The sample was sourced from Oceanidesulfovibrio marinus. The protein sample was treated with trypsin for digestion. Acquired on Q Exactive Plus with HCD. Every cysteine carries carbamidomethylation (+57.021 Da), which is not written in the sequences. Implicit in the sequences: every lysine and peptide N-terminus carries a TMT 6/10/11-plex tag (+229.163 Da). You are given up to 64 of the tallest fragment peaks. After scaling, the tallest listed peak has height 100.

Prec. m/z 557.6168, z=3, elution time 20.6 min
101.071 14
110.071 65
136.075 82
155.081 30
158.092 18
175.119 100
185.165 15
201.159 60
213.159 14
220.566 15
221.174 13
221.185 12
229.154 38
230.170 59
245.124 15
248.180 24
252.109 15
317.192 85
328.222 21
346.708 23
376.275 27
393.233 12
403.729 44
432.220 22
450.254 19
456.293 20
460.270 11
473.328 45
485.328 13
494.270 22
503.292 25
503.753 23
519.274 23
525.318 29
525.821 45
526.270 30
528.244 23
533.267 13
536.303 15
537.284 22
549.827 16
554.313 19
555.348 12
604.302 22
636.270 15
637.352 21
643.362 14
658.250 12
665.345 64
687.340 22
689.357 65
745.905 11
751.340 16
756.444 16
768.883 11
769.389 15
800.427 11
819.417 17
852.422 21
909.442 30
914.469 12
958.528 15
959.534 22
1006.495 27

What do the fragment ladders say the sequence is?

The precursor at m/z 557.6168, charge 3+, has a neutral mass of 1669.829 Da.

y fragments, read from the C-terminus, starting with one water and one proton (19.018):
y1 175.119: +156.101 = R
y 503.292: +328.173 = a gap of unknown composition
y 689.357: +186.065 = tentatively W, or A + D, or E + G, order unknown
y 852.422: +163.065 = Y
y 909.442: +57.020 = G
y 1006.495: +97.053 = P
From the last y ion up to MH+: 664.34 = a gap of unknown composition

b ladder (N-terminus first), start = proton (1.007):
b1 393.233: +392.226 = Y with the terminal +229.16
b2 450.254: +57.021 = G
b3 537.284: +87.030 = S
b4 665.345: +128.061 = Q
b6 819.417: +154.072 = tentatively G + P, order unknown

Partial sequence: YGSQPGY<gap 186.065><gap 328.173>R.

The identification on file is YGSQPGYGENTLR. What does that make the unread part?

GE weighs 186.064, for the gap of 186.065.
NTL weighs 328.175, for the gap of 328.173.
The whole peptide comes to 1669.826 Da, against 1669.829 measured.

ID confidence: 99%
Explained peaks: 175.119 y(1), 503.292 y(4), 689.357 y(6), 852.422 y(7), 909.442 y(8), 1006.495 y(9), 503.753 y(9)++, 393.233 b(1), 450.254 b(2), 537.284 b(3), 665.345 b(4), 819.417 b(6), 158.092 y(1)-NH3, 519.274 b(3)-H2O, 637.352 a(4), 101.071 imm(Q), 136.075 imm(Y), 230.170 cleaved tag